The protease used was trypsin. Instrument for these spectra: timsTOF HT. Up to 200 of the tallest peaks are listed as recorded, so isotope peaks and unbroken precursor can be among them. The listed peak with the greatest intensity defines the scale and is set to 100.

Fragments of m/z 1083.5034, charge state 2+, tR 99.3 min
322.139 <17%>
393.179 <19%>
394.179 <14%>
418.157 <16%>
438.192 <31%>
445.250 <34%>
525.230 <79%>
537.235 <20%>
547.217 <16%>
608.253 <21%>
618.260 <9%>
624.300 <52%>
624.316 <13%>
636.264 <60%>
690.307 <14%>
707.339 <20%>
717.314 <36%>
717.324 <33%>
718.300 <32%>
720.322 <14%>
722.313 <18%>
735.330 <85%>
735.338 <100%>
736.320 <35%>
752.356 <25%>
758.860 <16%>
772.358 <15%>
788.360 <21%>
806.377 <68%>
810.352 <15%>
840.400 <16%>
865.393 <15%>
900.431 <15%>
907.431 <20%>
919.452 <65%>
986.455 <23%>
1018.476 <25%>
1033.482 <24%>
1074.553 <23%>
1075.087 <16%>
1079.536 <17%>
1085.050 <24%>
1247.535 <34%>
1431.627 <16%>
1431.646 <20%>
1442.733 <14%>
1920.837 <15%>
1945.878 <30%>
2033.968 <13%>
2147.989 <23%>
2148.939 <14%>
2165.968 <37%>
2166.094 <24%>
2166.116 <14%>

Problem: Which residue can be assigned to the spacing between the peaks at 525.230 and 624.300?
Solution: The residue matching the gap of 99.070 is valine (V), residue mass 99.068.

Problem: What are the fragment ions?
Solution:
mz,ion
438.192,y4
525.230,y5 +S
624.300,y6 +V
752.356,y8 +GA
986.455,y10 +FS
1247.535,y12 +NM[Oxidation]
1431.646,y14 +AI
418.157,b4
636.264,b6 +FA
735.330,b7 +V
806.377,b8 +A
919.452,b9 +I
1033.482,b10 +N
547.217,b5-H2O
618.260,b6-H2O
717.324,b7-H2O
718.300,b7-NH3
788.360,b8-H2O
1945.878,b19-NH3
707.339,a7
2165.968,parent
322.139,internal SSF
393.179,internal SSFA

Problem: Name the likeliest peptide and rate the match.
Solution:
1) STNDFAVAINM[Oxidation]FSGAVSSFAN (very strong, 99%)

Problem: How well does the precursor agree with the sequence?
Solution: Error in ppm: +8.6 (calculated m/z 1083.4940).

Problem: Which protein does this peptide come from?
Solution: Internal (Core) protein (A0A6M4B765, Pseudomonas phage), residues 387 to 407.